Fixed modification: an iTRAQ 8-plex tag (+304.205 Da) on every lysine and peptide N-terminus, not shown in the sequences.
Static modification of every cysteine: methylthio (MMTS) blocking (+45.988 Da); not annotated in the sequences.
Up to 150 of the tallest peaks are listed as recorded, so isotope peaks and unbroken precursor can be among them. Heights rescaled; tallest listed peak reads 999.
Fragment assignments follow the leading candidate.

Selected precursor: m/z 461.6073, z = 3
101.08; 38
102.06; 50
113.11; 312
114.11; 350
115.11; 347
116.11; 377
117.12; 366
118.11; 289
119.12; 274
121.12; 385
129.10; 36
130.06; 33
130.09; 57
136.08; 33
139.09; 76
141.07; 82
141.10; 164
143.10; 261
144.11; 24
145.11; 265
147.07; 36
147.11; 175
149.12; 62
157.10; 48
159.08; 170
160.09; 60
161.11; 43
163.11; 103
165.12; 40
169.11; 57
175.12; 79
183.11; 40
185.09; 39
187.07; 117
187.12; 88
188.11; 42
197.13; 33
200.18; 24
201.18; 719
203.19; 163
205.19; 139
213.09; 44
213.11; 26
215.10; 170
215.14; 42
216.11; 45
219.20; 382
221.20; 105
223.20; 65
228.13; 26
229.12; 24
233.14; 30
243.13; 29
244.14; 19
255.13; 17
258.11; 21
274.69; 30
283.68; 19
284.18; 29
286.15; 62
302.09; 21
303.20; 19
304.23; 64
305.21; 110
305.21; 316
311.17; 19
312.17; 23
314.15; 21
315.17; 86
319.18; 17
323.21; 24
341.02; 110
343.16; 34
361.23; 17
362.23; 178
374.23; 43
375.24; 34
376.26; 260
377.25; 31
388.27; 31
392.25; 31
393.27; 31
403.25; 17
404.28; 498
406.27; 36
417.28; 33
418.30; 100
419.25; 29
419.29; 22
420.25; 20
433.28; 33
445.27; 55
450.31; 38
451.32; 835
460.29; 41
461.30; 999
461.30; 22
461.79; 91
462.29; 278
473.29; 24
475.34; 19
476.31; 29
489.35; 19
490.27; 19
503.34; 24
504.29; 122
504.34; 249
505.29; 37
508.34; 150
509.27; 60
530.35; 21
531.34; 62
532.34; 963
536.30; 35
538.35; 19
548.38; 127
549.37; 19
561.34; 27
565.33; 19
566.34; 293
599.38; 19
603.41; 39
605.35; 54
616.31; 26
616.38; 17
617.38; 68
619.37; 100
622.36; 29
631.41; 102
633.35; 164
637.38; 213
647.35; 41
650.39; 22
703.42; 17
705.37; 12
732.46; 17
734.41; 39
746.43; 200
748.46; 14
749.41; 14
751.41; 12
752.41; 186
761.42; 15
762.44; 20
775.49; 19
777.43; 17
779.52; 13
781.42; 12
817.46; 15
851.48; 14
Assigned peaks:
451.32	y1 +K
566.34	y2 +D
283.68	y2^2+
637.38	y3 +A
752.41	y4 +D
851.48	y5 +V
490.27	y7^2+ +GA
404.28	b1 +V
532.34	b3 +GA
631.41	b4 +V
746.43	b5 +D
817.46	b6 +A
619.37	y3-18
504.34	a3
228.13	internal GAV
343.16	internal GAVD
305.21	tag ion
113.11	reporter ion
114.11	reporter ion
115.11	reporter ion
116.11	reporter ion
117.12	reporter ion
118.11	reporter ion
119.12	reporter ion
121.12	reporter ion
Candidate: VGAVDADK (prob. 0.99)
Mods: only the fixed ones; Chemical formula: C46[13C]14H103N15[15N]2O19; Calculated mass: 1381.8027 Da; Mass error: -1.9 ppm; Share of listed intensity explained: 43%; Backbone bonds with an ion: 6 of 7; Protein match: Protein disulfide-isomerase A6 (PDIA6, Q15084); Residues: 78-85; Protein's organism: Homo sapiens; Order not shown by the fragments: G2-A3

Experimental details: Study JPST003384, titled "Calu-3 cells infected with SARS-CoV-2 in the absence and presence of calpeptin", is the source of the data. The sample was sourced from Homo sapiens. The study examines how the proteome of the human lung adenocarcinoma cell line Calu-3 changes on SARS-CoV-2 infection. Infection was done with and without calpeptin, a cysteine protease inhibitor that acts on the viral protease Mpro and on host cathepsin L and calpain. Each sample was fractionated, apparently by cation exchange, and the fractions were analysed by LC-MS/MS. Conditions of this sample: strain: Calu-3; material: cells. Digestion protease: trypsin. Analysis was carried out on TripleTOF 5600.